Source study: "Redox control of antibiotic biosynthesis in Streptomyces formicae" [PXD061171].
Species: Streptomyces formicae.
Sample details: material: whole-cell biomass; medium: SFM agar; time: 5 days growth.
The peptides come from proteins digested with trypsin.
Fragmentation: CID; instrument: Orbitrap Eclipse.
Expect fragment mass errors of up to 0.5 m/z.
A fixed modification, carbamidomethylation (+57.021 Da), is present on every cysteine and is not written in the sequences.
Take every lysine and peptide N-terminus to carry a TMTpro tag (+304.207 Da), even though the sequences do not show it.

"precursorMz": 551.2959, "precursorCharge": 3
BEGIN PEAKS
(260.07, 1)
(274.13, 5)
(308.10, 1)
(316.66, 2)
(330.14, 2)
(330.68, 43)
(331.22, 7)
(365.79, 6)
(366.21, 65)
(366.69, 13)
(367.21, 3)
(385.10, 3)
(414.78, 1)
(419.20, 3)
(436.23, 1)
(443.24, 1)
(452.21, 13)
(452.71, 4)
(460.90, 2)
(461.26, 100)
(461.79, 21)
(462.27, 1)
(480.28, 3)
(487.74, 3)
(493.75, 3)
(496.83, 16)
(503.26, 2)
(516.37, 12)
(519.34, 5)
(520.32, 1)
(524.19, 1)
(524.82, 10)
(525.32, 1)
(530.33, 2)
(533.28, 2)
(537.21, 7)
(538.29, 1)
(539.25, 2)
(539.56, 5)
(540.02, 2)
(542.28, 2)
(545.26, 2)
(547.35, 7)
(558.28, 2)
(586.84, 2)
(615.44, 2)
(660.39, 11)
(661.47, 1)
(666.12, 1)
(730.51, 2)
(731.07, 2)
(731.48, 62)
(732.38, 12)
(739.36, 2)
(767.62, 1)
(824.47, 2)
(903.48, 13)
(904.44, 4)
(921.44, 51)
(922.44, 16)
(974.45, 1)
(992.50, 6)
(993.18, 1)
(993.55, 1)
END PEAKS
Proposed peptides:
#1 NQIAPGTEGGFTR [99%]
Backbone bonds with an ion: 8 of 12 | Order not shown by the fragments: P5-T7, F11-R13
Peak assignments: 480.28: y(4), 537.21: y(5), 921.44: y(9), 461.26: y(9)^2, 992.50: y(10), 496.83: y(10)^2, 419.20: b(1), 547.35: b(2), 660.39: b(3), 330.68: b(3)^2, 731.48: b(4), 366.21: b(4)^2, 493.75: b(7)^2, 615.44: b(10)^2, 903.48: y(9)-H2O, 452.21: y(9)-H2O^2, 487.74: y(10)-H2O^2, 538.29: y(5) iso1, 661.47: b(3) iso1, 732.38: b(4) iso1, 922.44: y(9) iso1